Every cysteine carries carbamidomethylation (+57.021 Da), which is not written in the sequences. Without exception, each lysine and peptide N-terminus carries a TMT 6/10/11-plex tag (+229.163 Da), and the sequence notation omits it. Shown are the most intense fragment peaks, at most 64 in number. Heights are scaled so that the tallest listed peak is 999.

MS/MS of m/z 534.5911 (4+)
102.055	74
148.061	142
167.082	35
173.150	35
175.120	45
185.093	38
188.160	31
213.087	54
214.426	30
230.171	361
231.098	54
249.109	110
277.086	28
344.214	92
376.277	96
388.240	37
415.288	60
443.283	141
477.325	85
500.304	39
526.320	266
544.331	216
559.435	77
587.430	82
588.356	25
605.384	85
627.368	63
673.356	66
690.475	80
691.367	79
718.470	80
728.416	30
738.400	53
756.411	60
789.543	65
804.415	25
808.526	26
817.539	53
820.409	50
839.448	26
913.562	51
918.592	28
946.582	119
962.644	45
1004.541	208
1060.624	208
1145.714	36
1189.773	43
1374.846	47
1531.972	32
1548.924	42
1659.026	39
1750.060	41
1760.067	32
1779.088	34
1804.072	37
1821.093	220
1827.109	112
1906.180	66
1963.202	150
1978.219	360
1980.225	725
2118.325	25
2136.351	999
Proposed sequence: KMVENIKQTK
Assignment confidence: high, 99%
Molecular formula: C84[13C]16H175N19[15N]4O24S
Matched intensity: 25%
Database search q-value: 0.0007
Protein match: Sister chromatid cohesion protein PDS5 homolog B (PDS5B, Q9NTI5)
Organism: Homo sapiens
Neutral mass: 2134.335 Da
Peaks accounted for: 230.171 cleaved tag; 1060.624 b5+; 946.582 b4+; 376.277 y1+; 477.325 y2+; 605.384 y3+; 587.430 b1+; 718.470 b2+; 690.475 a2+; 559.435 a1+; 102.055 Imm-E; 789.543 a3+; 817.539 b3+; 962.644 y4+; 1189.773 y6+; 1548.924 y9+; 1659.026 b8+; 1760.067 b9+; 918.592 a4+; 588.356 y3-NH3+

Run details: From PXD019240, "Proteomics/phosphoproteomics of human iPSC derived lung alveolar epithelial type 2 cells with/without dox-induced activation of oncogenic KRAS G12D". The specimen is from Homo sapiens. Protease used: trypsin. Which instrument? Q Exactive HF-X. Multiply charged fragments may be listed at their singly charged m/z, since the data were charge-deconvoluted.